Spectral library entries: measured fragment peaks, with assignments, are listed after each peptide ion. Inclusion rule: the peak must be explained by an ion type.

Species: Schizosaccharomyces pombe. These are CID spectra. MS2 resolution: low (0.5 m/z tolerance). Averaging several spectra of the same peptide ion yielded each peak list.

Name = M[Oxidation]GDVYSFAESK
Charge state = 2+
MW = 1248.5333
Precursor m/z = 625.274
# ProductMz,abundance,Annotation
205.00,12.6,b2
234.10,7.3,y2
302.10,8.5,b3-H2O
320.20,21.9,b3
345.10,3.6,y3-H2O
363.10,6.9,y3
391.10,10.7,a4
419.20,16.0,b4
434.30,14.9,y4
554.20,5.8,a5
581.40,23.2,y5
616.60,61.0,precursor-H2O^2
668.30,54.2,y6
831.30,100.0,y7
832.40,39.5,y7+i
930.40,36.1,y8
931.40,14.5,y8+i
998.40,4.7,b9-H2O
1045.40,10.4,y9
Reliability: 99%